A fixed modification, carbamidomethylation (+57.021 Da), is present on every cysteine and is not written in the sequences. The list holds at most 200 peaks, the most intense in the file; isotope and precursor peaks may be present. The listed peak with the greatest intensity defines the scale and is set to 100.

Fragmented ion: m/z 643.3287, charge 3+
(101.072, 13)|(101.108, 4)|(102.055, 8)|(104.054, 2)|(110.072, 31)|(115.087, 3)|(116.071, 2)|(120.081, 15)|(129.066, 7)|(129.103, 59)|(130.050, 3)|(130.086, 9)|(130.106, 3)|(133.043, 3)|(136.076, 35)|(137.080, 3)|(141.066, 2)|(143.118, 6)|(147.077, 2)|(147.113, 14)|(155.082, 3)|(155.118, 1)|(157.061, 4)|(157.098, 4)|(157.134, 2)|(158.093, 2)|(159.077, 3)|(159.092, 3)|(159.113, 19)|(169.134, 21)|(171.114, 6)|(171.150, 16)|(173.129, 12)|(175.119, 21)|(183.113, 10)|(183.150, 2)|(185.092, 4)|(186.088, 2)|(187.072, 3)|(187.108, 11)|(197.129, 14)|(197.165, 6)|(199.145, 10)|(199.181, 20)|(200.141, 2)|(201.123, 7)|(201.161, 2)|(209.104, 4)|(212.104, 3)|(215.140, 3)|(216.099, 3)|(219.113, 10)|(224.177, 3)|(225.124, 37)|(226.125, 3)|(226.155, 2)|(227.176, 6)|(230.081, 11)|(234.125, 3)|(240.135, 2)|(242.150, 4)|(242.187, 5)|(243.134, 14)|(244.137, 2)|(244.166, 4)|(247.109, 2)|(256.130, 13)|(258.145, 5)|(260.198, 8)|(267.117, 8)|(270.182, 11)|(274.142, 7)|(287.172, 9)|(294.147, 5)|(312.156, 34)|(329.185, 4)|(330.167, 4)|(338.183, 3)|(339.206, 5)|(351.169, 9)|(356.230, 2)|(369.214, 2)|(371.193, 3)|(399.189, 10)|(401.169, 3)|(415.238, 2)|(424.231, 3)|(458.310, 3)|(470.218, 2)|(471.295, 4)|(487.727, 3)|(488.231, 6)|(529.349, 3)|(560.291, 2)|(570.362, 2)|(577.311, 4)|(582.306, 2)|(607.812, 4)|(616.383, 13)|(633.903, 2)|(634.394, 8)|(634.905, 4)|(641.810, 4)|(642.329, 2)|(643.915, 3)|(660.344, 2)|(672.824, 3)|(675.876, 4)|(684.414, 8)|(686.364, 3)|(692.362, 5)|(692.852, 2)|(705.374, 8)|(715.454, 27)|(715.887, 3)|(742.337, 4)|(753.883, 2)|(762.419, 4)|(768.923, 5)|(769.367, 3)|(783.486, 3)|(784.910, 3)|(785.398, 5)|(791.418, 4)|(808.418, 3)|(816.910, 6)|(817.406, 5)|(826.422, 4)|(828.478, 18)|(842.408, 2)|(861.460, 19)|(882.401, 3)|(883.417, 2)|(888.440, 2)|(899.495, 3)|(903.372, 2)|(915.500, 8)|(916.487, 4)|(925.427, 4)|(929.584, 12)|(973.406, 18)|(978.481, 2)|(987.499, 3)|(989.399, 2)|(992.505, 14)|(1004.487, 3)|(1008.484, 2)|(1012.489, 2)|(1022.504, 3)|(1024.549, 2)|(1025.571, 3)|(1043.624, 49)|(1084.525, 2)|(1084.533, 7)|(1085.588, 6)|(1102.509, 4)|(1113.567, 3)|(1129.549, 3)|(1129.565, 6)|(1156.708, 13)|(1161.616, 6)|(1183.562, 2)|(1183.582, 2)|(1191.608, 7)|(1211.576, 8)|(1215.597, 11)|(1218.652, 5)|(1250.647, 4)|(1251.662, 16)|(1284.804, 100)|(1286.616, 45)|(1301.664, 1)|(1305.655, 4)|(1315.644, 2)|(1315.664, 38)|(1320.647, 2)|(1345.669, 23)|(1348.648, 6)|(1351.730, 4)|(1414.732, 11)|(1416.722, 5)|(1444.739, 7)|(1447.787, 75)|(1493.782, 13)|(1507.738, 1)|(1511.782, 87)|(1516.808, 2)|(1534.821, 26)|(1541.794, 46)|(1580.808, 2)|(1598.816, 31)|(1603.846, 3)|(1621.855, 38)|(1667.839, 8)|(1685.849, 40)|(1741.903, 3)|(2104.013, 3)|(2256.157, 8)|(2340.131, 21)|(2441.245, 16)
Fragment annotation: immonium Q (101.07); immonium K (101.11); a1 (102.06); immonium M (104.05); immonium H (110.07); y1-H2O (129.10); b1 (130.05); y1-NH3 (130.09); y1-H2O isotope (130.11); y1 (147.11); a2 (215.14); b2-H2O (225.12); b2-H2O isotope (226.13); b2 (243.13); b2 isotope (244.14); y3-CH4SO (287.17); y2 (294.15); b3-H2O (312.16); b3 (330.17); int(PQL) (339.21); y3 (351.17); int(SSPV) (371.19); b4-H2O (399.19); y4-CH4SO (424.23); y4-H2O (470.22); y4 (488.23); y10++ (607.81); int(PVTTMR) (686.36); y7 (826.42); y9 (1113.57); y11-CH4SO (1251.66); y11 (1315.66); y12 (1414.73); y13-CH4SO (1447.79); y13-H2O (1493.78); y13 (1511.78); y14-CH4SO (1534.82); y14-H2O (1580.81); y14 (1598.82); y15-CH4SO (1621.86); y15-H2O (1667.84); y15 (1685.85)
Candidate peptides:
  [Acetyl]-SLSSPVTTMRPQLHGM[Oxidation]K: 0.99
Modifications: acetylation on the N-terminus and oxidation on M16
Elemental formula: C81H138N24O26S2
Monoisotopic mass: 1926.9656 Da
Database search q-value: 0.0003
Protein: Acetyl-CoA carboxylase, putative (Tb08.10K10.720, Q57YR7)
Species: Trypanosoma brucei
Residues the ladder does not order: M9-R10, P11-L13

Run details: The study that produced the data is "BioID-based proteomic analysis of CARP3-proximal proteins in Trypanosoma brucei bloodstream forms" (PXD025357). The biological source of the sample is Trypanosoma brucei. The digesting enzyme was trypsin. Recorded on Q Exactive. Where isotope peaks gave a fragment's charge, it was converted to its singly charged m/z.